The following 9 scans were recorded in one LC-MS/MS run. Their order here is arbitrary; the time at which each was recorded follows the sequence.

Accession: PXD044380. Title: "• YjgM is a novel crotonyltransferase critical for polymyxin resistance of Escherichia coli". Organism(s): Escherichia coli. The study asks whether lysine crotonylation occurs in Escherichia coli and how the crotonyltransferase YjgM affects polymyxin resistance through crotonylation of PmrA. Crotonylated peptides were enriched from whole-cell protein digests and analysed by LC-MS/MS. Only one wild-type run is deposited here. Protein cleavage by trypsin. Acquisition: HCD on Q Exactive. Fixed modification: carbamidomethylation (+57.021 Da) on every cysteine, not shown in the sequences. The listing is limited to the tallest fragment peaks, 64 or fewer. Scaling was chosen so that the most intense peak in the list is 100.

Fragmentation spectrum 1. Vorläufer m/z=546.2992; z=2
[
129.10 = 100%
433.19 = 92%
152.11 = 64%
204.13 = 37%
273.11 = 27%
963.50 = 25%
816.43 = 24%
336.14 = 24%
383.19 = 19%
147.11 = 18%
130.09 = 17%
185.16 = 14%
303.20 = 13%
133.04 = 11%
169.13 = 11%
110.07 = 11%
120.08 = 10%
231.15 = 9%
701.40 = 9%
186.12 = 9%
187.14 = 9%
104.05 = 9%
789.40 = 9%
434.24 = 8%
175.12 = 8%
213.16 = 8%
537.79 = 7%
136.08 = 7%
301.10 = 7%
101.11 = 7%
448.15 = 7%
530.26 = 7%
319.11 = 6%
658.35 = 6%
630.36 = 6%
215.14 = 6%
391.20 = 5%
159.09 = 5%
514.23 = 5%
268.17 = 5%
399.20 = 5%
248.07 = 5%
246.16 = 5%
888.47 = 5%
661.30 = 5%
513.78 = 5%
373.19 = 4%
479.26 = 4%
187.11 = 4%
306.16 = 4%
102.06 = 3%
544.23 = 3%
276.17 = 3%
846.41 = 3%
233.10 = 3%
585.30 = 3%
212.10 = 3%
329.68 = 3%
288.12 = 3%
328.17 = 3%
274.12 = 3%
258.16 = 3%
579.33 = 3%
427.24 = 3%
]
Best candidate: KFDAK(cr)MVGK, 99%
Peak assignments:
| m/z | ion |
|---|---|
| 101.11 | a1 |
| 104.05 | imm(M) |
| 120.08 | imm(F) |
| 129.10 | y1-H2O |
| 130.09 | y1-NH3 |
| 147.11 | y1 |
| 186.12 | y2-H2O |
| 187.11 | y2-NH3 |
| 204.13 | y2 |
| 258.16 | b2-H2O |
| 276.17 | b2 |
| 303.20 | y3 |
| 329.68 | b5++ |
| 373.19 | b3-H2O |
| 383.19 | int DAK(cr) |
| 391.20 | b3 |
| 399.20 | int AK(cr)M |
| 427.24 | int K(cr)MV |
| 434.24 | y4 |
| 530.26 | int FDAK(cr) |
| 537.79 | precursor-NH3++ |
| 630.36 | y5 |
| 658.35 | b5 |
| 701.40 | y6 |
| 789.40 | b6 |
| 816.43 | y7 |
| 888.47 | b7 |
| 963.50 | y8 |
Eluted at 9.8 min

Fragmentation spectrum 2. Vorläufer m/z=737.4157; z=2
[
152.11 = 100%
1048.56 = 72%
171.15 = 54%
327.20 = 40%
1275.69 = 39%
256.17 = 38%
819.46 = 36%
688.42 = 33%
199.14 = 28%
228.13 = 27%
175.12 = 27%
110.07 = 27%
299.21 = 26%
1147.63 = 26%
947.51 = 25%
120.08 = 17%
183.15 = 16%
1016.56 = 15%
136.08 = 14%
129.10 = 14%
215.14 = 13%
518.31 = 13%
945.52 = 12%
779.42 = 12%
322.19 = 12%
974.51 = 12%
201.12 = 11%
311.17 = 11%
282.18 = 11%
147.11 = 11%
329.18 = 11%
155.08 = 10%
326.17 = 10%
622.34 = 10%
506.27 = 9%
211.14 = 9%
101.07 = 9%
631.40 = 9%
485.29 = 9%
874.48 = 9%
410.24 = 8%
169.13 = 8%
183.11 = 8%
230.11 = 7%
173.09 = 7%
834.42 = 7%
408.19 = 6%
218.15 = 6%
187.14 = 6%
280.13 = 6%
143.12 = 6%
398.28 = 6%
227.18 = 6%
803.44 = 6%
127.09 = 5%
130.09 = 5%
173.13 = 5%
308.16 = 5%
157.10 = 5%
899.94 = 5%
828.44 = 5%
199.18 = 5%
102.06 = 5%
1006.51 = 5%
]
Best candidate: VVGAVTQMGLK(cr)FR, 99%
Peak assignments:
| m/z | ion |
|---|---|
| 101.07 | imm(Q) |
| 120.08 | imm(F) |
| 129.10 | int VG-CO |
| 157.10 | int VG |
| 171.15 | a2 |
| 173.13 | int VT-CO |
| 175.12 | y1 |
| 183.11 | int VT-H2O |
| 199.14 | b2 |
| 201.12 | int VT |
| 228.13 | int VGA |
| 230.11 | int TQ |
| 256.17 | b3 |
| 299.21 | a4 |
| 311.17 | int VTQ-H2O |
| 322.19 | y2 |
| 327.20 | b4 |
| 329.18 | int VTQ |
| 518.31 | y3 |
| 631.40 | y4 |
| 688.42 | y5 |
| 819.46 | y6 |
| 947.51 | y7 |
| 1048.56 | y8 |
| 1147.63 | y9 |
| 1275.69 | y11 |
Eluted at 34.1 min

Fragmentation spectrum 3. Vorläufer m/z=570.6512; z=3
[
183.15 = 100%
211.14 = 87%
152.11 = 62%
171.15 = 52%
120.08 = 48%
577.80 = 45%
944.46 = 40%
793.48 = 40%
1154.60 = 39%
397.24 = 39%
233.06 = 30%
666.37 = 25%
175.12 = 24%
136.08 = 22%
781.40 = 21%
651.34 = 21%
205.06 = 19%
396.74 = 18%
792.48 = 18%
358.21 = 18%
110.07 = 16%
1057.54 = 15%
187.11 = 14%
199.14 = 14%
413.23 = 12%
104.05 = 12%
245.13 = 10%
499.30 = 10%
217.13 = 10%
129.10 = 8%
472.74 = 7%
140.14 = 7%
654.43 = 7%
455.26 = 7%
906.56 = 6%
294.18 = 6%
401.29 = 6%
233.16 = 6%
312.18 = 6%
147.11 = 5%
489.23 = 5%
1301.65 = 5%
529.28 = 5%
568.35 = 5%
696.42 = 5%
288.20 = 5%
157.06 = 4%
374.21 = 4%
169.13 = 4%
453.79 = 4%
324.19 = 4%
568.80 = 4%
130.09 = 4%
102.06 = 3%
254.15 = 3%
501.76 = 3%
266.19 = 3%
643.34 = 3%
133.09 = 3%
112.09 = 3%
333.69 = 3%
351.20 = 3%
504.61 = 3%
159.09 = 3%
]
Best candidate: VVPLFPIYDGK(cr)THR, 99%
Peak assignments:
| m/z | ion |
|---|---|
| 110.07 | imm(H) |
| 112.09 | imm(R-NH3) |
| 120.08 | imm(F) |
| 136.08 | imm(Y) |
| 171.15 | a2 |
| 175.12 | y1 |
| 183.15 | int PL-CO |
| 199.14 | b2 |
| 211.14 | int PL |
| 217.13 | int FP-CO |
| 245.13 | int FP |
| 254.15 | int GK(cr) |
| 333.69 | y5++ |
| 358.21 | int PLF |
| 374.21 | int PIY |
| 413.23 | y3 |
| 455.26 | int PLFP |
| 472.74 | y7++ |
| 489.23 | int PIYD |
| 504.61 | y12+++ |
| 529.28 | y8++ |
| 568.35 | int PLFPI |
| 568.80 | y9-H2O++ |
| 577.80 | y9++ |
| 651.34 | y10++ |
| 666.37 | y5 |
| 781.40 | y6 |
| 944.46 | y7 |
| 1057.54 | y8 |
| 1154.60 | y9 |
Eluted at 37.4 min

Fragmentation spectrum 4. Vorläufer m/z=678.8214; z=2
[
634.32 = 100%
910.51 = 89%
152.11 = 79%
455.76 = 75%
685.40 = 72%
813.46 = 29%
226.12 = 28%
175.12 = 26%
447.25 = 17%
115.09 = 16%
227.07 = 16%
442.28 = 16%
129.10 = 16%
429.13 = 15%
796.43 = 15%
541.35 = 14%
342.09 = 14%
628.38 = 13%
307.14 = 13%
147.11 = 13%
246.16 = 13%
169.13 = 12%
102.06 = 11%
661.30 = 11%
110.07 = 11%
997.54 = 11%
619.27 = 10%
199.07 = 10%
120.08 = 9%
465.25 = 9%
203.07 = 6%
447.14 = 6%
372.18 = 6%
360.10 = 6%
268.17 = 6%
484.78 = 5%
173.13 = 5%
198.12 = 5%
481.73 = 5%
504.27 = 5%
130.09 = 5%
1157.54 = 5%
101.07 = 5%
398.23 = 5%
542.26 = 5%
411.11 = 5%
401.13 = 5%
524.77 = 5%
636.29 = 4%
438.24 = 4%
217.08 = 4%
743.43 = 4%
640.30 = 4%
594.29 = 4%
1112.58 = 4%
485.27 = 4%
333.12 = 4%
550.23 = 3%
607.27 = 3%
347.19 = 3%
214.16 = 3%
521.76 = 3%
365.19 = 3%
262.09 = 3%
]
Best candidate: EDDSPQGSVK(cr)AR, 99%
Peak assignments:
| m/z | ion |
|---|---|
| 101.07 | imm(Q) |
| 102.06 | a1 |
| 175.12 | y1 |
| 198.12 | int PQ-CO |
| 203.07 | int DS |
| 217.08 | a2 |
| 226.12 | int PQ |
| 227.07 | b2-H2O |
| 246.16 | y2 |
| 268.17 | int K(cr)A |
| 342.09 | b3-H2O |
| 360.10 | b3 |
| 398.23 | y7-H2O++ |
| 429.13 | b4-H2O |
| 442.28 | y3 |
| 447.14 | b4 |
| 447.25 | y8-NH3++ |
| 455.76 | y8++ |
| 541.35 | y4 |
| 628.38 | y5 |
| 685.40 | y6 |
| 796.43 | y7-NH3 |
| 813.46 | y7 |
| 910.51 | y8 |
| 997.54 | y9 |
| 1112.58 | y10 |
Eluted at 5.4 min

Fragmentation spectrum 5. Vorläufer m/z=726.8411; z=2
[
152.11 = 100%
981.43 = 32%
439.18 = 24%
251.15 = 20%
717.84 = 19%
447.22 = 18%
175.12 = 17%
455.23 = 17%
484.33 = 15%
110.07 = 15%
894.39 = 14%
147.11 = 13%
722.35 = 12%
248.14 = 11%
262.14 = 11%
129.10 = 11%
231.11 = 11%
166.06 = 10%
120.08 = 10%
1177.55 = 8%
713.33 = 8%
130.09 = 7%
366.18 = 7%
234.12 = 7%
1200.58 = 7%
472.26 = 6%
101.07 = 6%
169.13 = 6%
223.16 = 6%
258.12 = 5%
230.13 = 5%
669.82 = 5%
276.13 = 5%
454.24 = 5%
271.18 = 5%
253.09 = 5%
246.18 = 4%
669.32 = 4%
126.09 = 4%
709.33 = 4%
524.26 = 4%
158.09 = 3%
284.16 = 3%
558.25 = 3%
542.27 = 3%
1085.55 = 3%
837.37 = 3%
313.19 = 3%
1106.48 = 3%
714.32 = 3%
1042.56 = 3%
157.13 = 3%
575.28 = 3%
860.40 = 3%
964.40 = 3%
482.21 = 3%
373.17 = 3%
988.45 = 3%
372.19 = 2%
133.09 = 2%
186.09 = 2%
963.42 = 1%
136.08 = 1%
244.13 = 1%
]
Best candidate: QFK(cr)SGDFQGQDK, 99%
Peak assignments:
| m/z | ion |
|---|---|
| 101.07 | a1 |
| 120.08 | imm(F) |
| 129.10 | y1-H2O |
| 130.09 | y1-NH3 |
| 147.11 | y1 |
| 244.13 | y2-H2O |
| 248.14 | a2 |
| 258.12 | b2-H2O |
| 262.14 | y2 |
| 276.13 | b2 |
| 284.16 | int K(cr)S |
| 372.19 | y3-H2O |
| 373.17 | y3-NH3 |
| 447.22 | y4 |
| 454.24 | b3-H2O |
| 455.23 | b3-NH3 |
| 472.26 | b3 |
| 542.27 | b4-NH3 |
| 558.25 | y5-NH3 |
| 575.28 | y5 |
| 713.33 | b6-H2O |
| 717.84 | precursor-H2O++ |
| 722.35 | y6 |
| 837.37 | y7 |
| 860.40 | b7-H2O |
| 894.39 | y8 |
| 963.42 | y9-H2O |
| 964.40 | y9-NH3 |
| 981.43 | y9 |
| 988.45 | b8-H2O |
| 1177.55 | y10 |
Eluted at 11.0 min

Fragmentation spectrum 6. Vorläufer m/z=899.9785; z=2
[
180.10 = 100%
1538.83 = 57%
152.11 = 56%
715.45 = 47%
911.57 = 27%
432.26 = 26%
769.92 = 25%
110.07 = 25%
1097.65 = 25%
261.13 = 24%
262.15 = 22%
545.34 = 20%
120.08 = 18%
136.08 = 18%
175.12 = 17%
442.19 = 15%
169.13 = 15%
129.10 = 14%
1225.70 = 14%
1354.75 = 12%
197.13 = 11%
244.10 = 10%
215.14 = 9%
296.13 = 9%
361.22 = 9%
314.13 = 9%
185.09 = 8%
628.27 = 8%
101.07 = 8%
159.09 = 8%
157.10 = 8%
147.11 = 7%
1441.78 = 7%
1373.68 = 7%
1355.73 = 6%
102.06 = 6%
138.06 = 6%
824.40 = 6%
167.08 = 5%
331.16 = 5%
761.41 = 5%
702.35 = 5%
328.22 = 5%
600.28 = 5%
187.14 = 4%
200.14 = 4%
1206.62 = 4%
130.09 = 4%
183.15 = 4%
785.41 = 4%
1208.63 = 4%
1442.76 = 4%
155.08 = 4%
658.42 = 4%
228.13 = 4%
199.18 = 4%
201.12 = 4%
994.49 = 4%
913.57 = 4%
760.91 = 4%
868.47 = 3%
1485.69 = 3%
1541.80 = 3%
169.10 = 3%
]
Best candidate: LM(ox)PSEQWK(cr)GIIAVSR, 99%
Peak assignments:
| m/z | ion |
|---|---|
| 101.07 | imm(Q) |
| 102.06 | imm(E) |
| 157.10 | int PS-CO |
| 159.09 | imm(W) |
| 167.08 | int PS-H2O |
| 175.12 | y1 |
| 185.09 | int PS |
| 197.13 | b2-CH4SO |
| 261.13 | b2 |
| 262.15 | y2 |
| 296.13 | int PSE-H2O |
| 314.13 | int PSE |
| 361.22 | y3 |
| 432.26 | y4 |
| 442.19 | int PSEQ |
| 545.34 | y5 |
| 658.42 | y6 |
| 715.45 | y7 |
| 761.41 | y13-NH3++ |
| 769.92 | y13++ |
| 824.40 | b7-CH4SO |
| 911.57 | y8 |
| 1097.65 | y9 |
| 1225.70 | y10 |
| 1354.75 | y11 |
| 1441.78 | y12 |
| 1538.83 | y13 |
Eluted at 39.9 min

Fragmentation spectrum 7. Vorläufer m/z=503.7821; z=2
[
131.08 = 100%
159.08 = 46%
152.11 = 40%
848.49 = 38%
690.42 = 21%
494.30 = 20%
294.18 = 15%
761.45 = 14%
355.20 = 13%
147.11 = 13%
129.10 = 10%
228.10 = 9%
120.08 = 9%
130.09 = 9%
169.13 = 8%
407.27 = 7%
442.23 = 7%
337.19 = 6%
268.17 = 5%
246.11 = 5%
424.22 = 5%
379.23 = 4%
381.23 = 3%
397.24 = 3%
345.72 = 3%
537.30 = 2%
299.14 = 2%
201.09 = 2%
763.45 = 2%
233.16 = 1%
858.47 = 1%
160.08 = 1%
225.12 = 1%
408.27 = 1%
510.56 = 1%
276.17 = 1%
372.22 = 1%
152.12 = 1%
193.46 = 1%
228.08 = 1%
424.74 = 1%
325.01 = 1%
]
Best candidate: SASAK(cr)SLFK, 99%
Peak assignments:
| m/z | ion |
|---|---|
| 120.08 | imm(F) |
| 129.10 | y1-H2O |
| 130.09 | y1-NH3 |
| 131.08 | a2 |
| 147.11 | y1 |
| 159.08 | b2 |
| 228.10 | b3-H2O |
| 246.11 | b3 |
| 268.17 | int AK(cr) |
| 276.17 | y2-H2O |
| 294.18 | y2 |
| 299.14 | b4-H2O |
| 337.19 | int SAK(cr)-H2O |
| 345.72 | y5++ |
| 355.20 | int SAK(cr) |
| 379.23 | int K(cr)SL-H2O |
| 381.23 | y6++ |
| 397.24 | int K(cr)SL |
| 407.27 | y3 |
| 424.74 | y7++ |
| 442.23 | int SAK(cr)S |
| 494.30 | y4 |
| 690.42 | y5 |
| 761.45 | y6 |
| 848.49 | y7 |
Eluted at 18.7 min

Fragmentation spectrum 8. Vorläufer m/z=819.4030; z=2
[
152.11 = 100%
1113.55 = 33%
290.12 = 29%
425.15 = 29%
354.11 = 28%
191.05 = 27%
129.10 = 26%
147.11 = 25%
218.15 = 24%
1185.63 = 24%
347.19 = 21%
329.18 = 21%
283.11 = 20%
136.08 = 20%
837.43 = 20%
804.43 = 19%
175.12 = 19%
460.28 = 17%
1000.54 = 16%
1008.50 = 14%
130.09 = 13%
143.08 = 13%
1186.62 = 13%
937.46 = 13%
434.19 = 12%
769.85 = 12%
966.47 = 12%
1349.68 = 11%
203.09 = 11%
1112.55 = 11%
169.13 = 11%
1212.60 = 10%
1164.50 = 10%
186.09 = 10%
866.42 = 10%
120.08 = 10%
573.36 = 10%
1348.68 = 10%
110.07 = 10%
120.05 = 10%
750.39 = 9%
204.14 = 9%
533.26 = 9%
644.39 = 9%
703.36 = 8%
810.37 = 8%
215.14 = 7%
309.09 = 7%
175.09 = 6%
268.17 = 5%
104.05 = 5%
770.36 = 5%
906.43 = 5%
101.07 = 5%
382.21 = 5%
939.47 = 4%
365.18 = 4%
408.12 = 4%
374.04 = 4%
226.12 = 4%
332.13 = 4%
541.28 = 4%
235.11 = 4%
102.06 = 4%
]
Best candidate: AAM(ox)YGQK(cr)CALIEAK, 99%
Peak assignments:
| m/z | ion |
|---|---|
| 101.07 | imm(Q) |
| 102.06 | imm(E) |
| 104.05 | imm(M) |
| 129.10 | y1-H2O |
| 130.09 | y1-NH3 |
| 136.08 | imm(Y) |
| 143.08 | b2 |
| 147.11 | y1 |
| 218.15 | y2 |
| 226.12 | b3-CH4SO |
| 290.12 | b3 |
| 329.18 | y3-H2O |
| 347.19 | y3 |
| 382.21 | int GQK(cr) |
| 460.28 | y4 |
| 541.28 | int K(cr)CAL |
| 573.36 | y5 |
| 644.39 | y6 |
| 804.43 | y7 |
| 1000.54 | y8 |
| 1185.63 | y10 |
| 1348.68 | y11 |
| 1349.68 | y11 isotope |
Eluted at 22.0 min

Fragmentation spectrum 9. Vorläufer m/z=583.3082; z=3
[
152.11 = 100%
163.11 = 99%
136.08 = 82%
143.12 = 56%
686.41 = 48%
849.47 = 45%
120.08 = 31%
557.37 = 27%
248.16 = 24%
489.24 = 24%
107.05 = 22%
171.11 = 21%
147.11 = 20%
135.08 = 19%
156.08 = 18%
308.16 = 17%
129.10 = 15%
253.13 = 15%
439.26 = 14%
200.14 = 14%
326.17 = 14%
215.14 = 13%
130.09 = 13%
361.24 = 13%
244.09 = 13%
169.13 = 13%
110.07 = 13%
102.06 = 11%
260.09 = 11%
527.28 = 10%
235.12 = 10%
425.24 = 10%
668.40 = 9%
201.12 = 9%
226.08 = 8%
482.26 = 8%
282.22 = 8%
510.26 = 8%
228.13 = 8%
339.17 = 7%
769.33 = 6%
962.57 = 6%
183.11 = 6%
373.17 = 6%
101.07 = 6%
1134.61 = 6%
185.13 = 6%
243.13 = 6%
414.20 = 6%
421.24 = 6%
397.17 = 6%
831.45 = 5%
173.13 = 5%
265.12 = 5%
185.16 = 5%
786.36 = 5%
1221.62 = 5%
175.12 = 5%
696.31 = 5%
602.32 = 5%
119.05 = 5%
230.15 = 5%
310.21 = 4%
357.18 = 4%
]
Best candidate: GLENLSGDLYEK(cr)ITK, 99%
Peak assignments:
| m/z | ion |
|---|---|
| 102.06 | imm(E) |
| 129.10 | y1-H2O |
| 130.09 | y1-NH3 |
| 136.08 | imm(Y) |
| 143.12 | a2 |
| 147.11 | y1 |
| 171.11 | b2 |
| 173.13 | int LS-CO |
| 183.11 | int LS-H2O |
| 200.14 | int NL-CO |
| 201.12 | int LS |
| 215.14 | int IT |
| 226.08 | int EN-H2O |
| 228.13 | int NL |
| 230.15 | y2-H2O |
| 243.13 | int LE |
| 244.09 | int EN |
| 248.16 | y2 |
| 260.09 | int SGD |
| 282.22 | int K(cr)I-CO |
| 308.16 | int EK(cr)-H2O |
| 310.21 | int K(cr)I |
| 326.17 | int EK(cr) |
| 339.17 | int LEN-H2O |
| 357.18 | int LEN |
| 361.24 | y3 |
| 373.17 | int LSGD |
| 397.17 | b4-NH3 |
| 414.20 | b4 |
| 421.24 | int EK(cr)I-H2O |
| 425.24 | y6++ |
| 439.26 | int EK(cr)I |
| 489.24 | int YEK(cr) |
| 510.26 | b5-NH3 |
| 527.28 | b5 |
| 557.37 | y4 |
| 602.32 | y10-H2O++ |
| 668.40 | y5-H2O |
| 686.41 | y5 |
| 769.33 | b8-NH3 |
| 786.36 | b8 |
| 849.47 | y6 |
| 962.57 | y7 |
| 1134.61 | y9 |
Eluted at 45.1 min